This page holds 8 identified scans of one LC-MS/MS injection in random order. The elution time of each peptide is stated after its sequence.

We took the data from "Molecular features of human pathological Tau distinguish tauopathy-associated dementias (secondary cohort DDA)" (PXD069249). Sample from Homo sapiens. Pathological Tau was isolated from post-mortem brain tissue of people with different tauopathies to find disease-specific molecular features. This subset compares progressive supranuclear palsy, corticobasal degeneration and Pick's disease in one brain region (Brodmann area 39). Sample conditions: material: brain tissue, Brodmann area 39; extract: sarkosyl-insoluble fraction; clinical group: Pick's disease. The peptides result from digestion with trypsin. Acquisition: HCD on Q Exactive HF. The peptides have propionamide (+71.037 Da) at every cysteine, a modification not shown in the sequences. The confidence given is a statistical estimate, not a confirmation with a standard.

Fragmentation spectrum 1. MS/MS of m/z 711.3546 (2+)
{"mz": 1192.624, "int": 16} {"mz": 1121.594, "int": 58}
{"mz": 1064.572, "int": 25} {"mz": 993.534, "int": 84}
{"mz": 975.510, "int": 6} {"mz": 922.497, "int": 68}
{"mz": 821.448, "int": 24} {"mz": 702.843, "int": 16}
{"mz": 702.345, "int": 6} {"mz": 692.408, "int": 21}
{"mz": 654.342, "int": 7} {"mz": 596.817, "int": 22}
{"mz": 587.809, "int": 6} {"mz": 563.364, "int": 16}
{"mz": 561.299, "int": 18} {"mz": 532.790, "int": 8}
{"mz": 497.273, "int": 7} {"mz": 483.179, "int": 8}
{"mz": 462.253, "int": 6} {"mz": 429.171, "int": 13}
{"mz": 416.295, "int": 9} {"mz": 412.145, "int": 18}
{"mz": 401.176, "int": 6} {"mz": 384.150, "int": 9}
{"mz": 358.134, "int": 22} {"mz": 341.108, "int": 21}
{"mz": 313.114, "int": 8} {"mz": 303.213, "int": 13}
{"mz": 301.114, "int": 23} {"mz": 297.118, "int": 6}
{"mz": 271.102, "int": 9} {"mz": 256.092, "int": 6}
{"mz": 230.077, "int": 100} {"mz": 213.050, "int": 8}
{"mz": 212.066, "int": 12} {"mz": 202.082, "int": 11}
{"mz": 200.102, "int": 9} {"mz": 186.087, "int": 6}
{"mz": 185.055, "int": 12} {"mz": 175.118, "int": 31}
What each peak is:
175.118	y1 +R
303.213	y2 +K
416.295	y3 +I
563.364	y4 +F
692.408	y5 +E
821.448	y6 +E
922.497	y7 +T
993.534	y8 +A
497.273	y8++
1064.572	y9 +A
532.790	y9++
1121.594	y10 +G
561.299	y10++
1192.624	y11 +A
596.817	y11++
230.077	b2 +DN
301.114	b3 +A
358.134	b4 +G
429.171	b5 +A
587.809	y11-H2O++
212.066	b2-H2O
213.050	b2-NH3
341.108	b4-NH3
412.145	b5-NH3
483.179	b6-NH3
202.082	a2
401.176	a5
702.345	parent-H2O++
702.843	parent-NH3++
186.087	int(NA)
200.102	int(AGA)
Proposed sequence: DNAGAATEEFIKR
Conf.: 98%
Close rivals: none
RT (min): 32.9

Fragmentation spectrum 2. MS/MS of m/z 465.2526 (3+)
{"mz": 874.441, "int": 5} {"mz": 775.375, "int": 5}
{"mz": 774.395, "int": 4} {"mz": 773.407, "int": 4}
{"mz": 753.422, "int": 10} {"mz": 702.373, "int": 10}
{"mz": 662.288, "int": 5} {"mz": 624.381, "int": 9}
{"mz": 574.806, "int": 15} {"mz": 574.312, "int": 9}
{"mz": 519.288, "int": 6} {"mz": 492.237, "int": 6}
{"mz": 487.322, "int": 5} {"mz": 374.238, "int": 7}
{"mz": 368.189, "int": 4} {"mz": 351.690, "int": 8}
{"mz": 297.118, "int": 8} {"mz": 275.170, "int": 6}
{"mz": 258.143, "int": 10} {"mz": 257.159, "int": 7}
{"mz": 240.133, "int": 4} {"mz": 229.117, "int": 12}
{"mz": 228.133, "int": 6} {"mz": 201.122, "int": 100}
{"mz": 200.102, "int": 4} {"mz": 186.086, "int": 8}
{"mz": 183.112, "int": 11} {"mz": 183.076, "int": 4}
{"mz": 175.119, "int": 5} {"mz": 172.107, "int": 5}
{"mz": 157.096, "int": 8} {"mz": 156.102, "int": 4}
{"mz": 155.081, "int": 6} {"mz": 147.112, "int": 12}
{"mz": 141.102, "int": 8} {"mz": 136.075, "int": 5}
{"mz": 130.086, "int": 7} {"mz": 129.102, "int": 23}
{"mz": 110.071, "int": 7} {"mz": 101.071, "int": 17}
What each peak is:
147.112	y1 +K
275.170	y2 +Q
374.238	y3 +V
487.322	y4 +L
624.381	y5 +H
753.422	y6 +E
519.288	y9++ +ANV
229.117	b2 +DL
129.102	y1-H2O
130.086	y1-NH3
257.159	y2-H2O
258.143	y2-NH3
574.312	y10-H2O++
574.806	y10-NH3++
201.122	a2
172.107	int(QA-CO)
186.086	int(AN)
200.102	int(QA)
228.133	int(VQ)
101.071	imm(Q)
110.071	imm(H)
Proposed sequence: DLQANVEHLVQK
Conf.: 99%
Close rivals: none
RT (min): 54.6

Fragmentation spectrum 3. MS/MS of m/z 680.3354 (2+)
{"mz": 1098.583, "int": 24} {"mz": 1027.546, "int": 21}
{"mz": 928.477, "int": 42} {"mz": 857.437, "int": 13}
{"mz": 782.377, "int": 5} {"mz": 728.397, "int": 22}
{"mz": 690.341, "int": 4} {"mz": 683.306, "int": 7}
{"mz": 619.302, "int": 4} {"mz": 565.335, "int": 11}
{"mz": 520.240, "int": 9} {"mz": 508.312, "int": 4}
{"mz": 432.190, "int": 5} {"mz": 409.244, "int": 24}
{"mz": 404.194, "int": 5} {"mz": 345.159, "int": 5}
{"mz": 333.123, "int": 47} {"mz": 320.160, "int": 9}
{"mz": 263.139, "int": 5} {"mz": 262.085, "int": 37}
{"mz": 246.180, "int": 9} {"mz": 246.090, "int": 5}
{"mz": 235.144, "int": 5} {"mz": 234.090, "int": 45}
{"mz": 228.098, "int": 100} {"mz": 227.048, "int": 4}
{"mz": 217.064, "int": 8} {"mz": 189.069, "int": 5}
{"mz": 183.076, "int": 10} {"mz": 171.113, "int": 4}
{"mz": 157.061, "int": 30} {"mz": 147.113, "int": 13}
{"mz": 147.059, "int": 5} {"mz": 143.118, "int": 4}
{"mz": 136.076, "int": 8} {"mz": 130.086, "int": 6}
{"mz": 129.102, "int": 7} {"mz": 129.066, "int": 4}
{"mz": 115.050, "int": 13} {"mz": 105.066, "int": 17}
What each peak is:
147.113	y1 +K
246.180	y2 +V
409.244	y3 +Y
508.312	y4 +V
565.335	y5 +G
728.397	y6 +Y
857.437	y7 +E
928.477	y8 +A
1027.546	y9 +V
1098.583	y10 +A
262.085	b2 +SC
333.123	b3 +A
432.190	b4 +V
129.102	y1-H2O
130.086	y1-NH3
234.090	a2
404.194	a4
143.118	int(AV-CO)
171.113	int(AV)
235.144	int(VY-CO)
246.090	int(CA)
263.139	int(VY)
320.160	int(YGV)
345.159	int(CAV)
136.076	imm(Y)
Proposed sequence: SCAVAEYGVYVK
Conf.: 99%
Close rivals: none
RT (min): 45.1

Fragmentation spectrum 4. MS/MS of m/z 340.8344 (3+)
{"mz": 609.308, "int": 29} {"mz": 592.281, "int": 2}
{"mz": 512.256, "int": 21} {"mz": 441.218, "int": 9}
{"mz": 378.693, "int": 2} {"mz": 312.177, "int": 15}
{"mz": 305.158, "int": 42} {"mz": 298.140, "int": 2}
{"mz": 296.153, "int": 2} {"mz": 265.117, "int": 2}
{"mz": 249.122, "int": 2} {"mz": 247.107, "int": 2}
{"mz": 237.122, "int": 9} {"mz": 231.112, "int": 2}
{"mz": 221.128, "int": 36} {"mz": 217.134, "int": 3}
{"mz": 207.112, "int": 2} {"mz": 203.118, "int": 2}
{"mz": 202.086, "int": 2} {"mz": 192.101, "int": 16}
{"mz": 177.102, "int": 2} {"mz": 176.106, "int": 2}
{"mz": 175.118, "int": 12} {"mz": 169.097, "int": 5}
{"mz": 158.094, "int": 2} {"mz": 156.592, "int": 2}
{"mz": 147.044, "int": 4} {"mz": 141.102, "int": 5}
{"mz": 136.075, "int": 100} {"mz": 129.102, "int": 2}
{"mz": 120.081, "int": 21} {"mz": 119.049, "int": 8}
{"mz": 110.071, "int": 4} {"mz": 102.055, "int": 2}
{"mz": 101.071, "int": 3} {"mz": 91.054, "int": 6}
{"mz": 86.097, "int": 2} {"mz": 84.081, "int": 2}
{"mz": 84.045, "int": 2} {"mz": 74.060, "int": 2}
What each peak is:
175.118	y1 +R
312.177	y2 +H
156.592	y2++
441.218	y3 +E
512.256	y4 +A
609.308	y5 +P
305.158	y5++
378.693	y6++ +F
265.117	b2 +YT
158.094	y1-NH3
592.281	y5-NH3
296.153	y5-H2O++
247.107	b2-H2O
237.122	a2
141.102	int(PA-CO)
169.097	int(PA)
221.128	int(TF-CO)
231.112	int(TF-H2O)
249.122	int(TF)
298.140	int(PAE)
74.060	imm(T)
84.045	imm(E-H2O)
102.055	imm(E)
110.071	imm(H)
120.081	imm(F)
136.075	imm(Y)
Proposed sequence: YTFPAEHR
Conf.: 99%
Close rivals: none
RT (min): 19.2

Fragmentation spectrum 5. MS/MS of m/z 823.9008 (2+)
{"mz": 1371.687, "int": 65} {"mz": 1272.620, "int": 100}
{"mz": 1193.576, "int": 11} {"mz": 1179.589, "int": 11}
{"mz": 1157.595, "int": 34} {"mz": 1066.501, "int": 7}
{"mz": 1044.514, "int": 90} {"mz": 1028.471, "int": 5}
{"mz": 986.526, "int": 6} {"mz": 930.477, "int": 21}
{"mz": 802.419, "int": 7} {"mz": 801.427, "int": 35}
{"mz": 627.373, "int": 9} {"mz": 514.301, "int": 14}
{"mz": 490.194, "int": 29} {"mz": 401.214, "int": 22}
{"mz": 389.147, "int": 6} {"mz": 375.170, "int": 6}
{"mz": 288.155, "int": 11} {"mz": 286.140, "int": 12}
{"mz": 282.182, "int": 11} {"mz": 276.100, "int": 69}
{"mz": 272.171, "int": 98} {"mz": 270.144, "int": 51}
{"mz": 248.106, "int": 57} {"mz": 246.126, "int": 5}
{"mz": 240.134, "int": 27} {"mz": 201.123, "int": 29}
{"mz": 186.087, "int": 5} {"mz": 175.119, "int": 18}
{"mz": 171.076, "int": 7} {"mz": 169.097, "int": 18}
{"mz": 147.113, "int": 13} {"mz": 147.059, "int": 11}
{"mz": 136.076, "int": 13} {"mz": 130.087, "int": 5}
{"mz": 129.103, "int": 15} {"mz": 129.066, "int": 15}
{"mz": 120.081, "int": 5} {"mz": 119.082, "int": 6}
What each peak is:
175.119	y1 +R
272.171	y2 +P
401.214	y3 +E
514.301	y4 +L
627.373	y5 +L
801.427	y6 +C
930.477	y7 +E
1044.514	y8 +N
1157.595	y9 +I
1272.620	y10 +D
1371.687	y11 +V
276.100	b2 +TC
375.170	b3 +V
490.194	b4 +D
248.106	a2
389.147	int(CVD)
Proposed sequence: TCVDINECLLEPR
Conf.: 99%
Close rivals: none
RT (min): 63.2

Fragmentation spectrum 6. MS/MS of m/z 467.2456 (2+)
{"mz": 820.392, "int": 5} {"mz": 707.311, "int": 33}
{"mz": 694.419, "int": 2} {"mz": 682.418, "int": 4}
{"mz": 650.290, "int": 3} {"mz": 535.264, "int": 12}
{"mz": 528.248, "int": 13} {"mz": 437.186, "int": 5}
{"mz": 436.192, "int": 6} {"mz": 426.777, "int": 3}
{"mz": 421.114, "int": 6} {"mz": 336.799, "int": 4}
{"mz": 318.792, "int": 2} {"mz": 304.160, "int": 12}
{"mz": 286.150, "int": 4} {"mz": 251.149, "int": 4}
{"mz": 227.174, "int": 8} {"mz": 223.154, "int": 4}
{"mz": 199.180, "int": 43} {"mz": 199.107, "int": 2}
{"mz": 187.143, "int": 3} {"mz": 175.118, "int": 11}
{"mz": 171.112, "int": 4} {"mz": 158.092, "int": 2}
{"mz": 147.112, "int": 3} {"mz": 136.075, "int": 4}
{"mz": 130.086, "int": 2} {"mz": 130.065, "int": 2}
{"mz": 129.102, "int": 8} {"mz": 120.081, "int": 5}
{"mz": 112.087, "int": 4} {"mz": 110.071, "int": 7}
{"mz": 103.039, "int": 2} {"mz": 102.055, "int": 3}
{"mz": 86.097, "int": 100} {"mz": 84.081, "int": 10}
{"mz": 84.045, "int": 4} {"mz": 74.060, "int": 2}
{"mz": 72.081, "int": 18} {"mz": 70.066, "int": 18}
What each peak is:
175.118	y1 +R
436.192	y3 +SC
535.264	y4 +V
650.290	y5 +D
707.311	y6 +G
820.392	y7 +L
227.174	b2 +LL
158.092	y1-NH3
199.180	a2
171.112	int(LG)
72.081	imm(V)
86.097	imm(L/I)
112.087	imm(R-NH3)
Proposed sequence: LLGDVSCR
Conf.: 99%
Close rivals: none
RT (min): 23.1

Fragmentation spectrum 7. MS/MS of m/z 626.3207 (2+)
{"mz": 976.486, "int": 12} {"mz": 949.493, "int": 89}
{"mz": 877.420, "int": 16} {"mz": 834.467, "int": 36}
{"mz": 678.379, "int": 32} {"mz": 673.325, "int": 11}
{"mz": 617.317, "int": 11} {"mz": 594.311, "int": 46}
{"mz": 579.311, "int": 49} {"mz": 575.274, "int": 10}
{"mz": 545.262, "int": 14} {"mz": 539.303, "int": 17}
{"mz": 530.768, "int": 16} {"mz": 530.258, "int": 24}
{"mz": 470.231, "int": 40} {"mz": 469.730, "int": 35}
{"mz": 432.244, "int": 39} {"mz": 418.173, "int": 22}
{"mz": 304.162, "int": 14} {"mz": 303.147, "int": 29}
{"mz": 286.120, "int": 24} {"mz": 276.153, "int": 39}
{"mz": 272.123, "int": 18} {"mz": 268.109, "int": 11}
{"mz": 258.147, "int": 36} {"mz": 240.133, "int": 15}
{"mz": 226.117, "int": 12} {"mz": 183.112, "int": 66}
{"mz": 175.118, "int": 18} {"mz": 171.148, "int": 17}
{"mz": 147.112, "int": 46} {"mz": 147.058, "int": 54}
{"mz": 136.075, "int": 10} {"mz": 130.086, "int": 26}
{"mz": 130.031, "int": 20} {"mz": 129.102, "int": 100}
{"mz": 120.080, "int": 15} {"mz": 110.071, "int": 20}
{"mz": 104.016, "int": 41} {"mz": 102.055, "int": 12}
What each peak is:
147.112	y1 +K
276.153	y2 +E
432.244	y4 +GV
579.311	y5 +F
678.379	y6 +V
834.467	y8 +GV
949.493	y9 +D
539.303	y10++ +K
303.147	b2 +CK
418.173	b3 +D
673.325	b6 +GVV
877.420	b8 +FG
976.486	b9 +V
129.102	y1-H2O
130.086	y1-NH3
258.147	y2-H2O
286.120	b2-NH3
147.058	a1
617.317	parent-H2O++
272.123	int(DGV)
304.162	int(VFG)
102.055	imm(E)
120.080	imm(F)
Proposed sequence: CKDGVVFGVEK
Conf.: 90%
Close rivals: none
RT (min): 26.3

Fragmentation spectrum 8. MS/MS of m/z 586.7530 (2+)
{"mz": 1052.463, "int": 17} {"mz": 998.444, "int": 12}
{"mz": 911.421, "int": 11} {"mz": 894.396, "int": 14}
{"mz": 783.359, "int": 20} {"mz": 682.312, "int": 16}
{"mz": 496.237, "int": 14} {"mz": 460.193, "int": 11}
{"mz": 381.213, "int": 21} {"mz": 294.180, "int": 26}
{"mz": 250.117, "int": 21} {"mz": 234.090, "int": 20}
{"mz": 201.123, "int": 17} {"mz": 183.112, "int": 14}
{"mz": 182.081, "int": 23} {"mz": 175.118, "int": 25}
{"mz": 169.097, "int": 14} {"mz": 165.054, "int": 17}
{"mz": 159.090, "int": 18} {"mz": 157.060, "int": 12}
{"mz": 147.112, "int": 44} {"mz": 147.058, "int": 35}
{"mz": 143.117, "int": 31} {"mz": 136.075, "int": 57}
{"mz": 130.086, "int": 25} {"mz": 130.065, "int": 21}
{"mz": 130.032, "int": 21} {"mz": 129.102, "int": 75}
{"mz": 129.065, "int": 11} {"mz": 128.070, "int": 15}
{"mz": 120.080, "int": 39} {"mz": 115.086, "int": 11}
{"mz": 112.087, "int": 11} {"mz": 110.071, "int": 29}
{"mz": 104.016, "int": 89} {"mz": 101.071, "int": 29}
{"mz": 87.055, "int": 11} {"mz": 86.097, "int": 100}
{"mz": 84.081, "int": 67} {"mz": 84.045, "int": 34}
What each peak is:
147.112	y1 +K
294.180	y2 +F
381.213	y3 +S
496.237	y4 +D
682.312	y5 +W
783.359	y6 +T
911.421	y7 +Q
998.444	y8 +S
129.102	y1-H2O
130.086	y1-NH3
894.396	y7-NH3
147.058	a1
234.090	a2
84.045	imm(Q-NH3)
84.081	imm(K-NH3)
101.071	imm(Q)
120.080	imm(F)
159.090	imm(W)
Proposed sequence: CSQTWDSFK
Conf.: 99%
Close rivals: none
RT (min): 35.6